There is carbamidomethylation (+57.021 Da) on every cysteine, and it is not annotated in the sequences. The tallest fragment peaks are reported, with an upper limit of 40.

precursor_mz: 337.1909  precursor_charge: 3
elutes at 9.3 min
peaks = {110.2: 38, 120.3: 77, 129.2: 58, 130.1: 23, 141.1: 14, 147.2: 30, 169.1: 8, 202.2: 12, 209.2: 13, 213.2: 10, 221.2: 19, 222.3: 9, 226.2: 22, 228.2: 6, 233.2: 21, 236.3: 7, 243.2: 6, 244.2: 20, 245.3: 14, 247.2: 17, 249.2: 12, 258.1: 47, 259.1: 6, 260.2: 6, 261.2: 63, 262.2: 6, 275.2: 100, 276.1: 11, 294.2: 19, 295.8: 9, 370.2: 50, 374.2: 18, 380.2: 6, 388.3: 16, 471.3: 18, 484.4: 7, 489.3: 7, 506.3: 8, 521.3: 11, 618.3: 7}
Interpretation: HHITFINK
How sure: confident
Alternatives: none
PTMs: none
Theoretical neutral mass: 1008.5505 Da
Precursor error: +0.4 ppm
Backbone bonds with an ion: 6 of 7
Species: Homo sapiens
Observed mass: 1008.551 Da
Explained peaks: 110.2 immonium H, 120.3 immonium F, 129.2 y1-H2O, 147.2 y1, 236.3 b4-H2O(2+), 243.2 y2-H2O, 244.2 y2-NH3, 247.2 a2, 261.2 y2, 275.2 b2, 370.2 b3-H2O, 374.2 y3, 388.3 b3, 471.3 b4-H2O, 489.3 b4, 521.3 y4, 618.3 b5-H2O

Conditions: The sample was prepared from Homo sapiens. Recorded for this sample: material: skeletal muscle biopsy; clinical group: healthy (no neuromuscular disorder); extract: whole tissue protein lysate, tryptic digest. Cleavage enzyme: trypsin. Fragmentation: HCD; instrument: Orbitrap Fusion Lumos. The fragment scans are low resolution (about ±0.5 m/z).